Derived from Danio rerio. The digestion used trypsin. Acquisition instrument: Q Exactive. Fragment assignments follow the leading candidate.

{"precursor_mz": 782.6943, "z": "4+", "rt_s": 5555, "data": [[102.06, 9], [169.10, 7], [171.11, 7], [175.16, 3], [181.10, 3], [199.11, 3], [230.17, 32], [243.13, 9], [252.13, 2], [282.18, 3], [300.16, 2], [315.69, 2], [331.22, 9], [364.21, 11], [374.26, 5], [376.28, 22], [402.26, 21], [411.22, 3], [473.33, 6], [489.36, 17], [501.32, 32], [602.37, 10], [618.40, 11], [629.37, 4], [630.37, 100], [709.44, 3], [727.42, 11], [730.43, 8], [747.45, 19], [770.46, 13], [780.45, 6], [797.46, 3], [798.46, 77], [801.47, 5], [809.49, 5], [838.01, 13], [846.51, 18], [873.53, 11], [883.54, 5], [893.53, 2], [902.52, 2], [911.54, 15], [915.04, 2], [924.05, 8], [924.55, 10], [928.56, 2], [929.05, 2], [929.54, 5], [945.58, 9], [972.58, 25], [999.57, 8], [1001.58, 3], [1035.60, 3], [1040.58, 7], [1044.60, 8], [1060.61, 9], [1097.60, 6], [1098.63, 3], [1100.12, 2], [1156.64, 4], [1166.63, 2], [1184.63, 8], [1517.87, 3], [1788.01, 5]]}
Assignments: 376.28 = y1; 489.36 = y2; 618.40 = y3; 747.45 = y4; 846.51 = y5; 945.58 = y6; 1060.61 = y7; 709.44 = y8^2+; 809.49 = y10^2+; 838.01 = y11^2+; 873.53 = y12^2+; 924.05 = y13^2+; 972.58 = y14^2+; 1044.60 = y16^2+; 331.22 = b1; 402.26 = b2; 501.32 = b3; 630.37 = b4; 727.42 = b5; 798.46 = b6; 911.54 = b7; 1040.58 = b8; 1097.60 = b9; 1184.63 = b10; 928.56 = y6-NH3; 915.04 = y13-H2O^2+; 1035.60 = y16-H2O^2+; 1100.12 = y17-H2O^2+; 780.45 = b6-H2O; 893.53 = b7-H2O; 1166.63 = b10-H2O; 374.26 = a2; 473.33 = a3; 602.37 = a4; 770.46 = a6; 883.54 = a7; 1156.64 = a10; 169.10 = internal PA; 171.11 = internal AV; 181.10 = internal PT-H2O; 199.11 = internal PT; 243.13 = internal LE; 282.18 = internal PAL; 300.16 = internal AVE; 411.22 = internal EPAL; 102.06 = E immonium; 230.17 = tag ion; 924.55 = y13^2+ 13C
Candidate sequences: {"[+229.1629]-TAVEPALEGSPTAGSLK[+229.1629]DVVEELK[+229.1629]": 0.99}
Formula: C130[13C]12H238N29[15N]3O45
Calculated monoisotopic mass: 3126.7632 Da
Share of listed intensity explained: 90%
Source protein: Apolipoprotein A-II (apoa2, B3DFP9)
Species: Danio rerio
Order taken from the database: S15-L16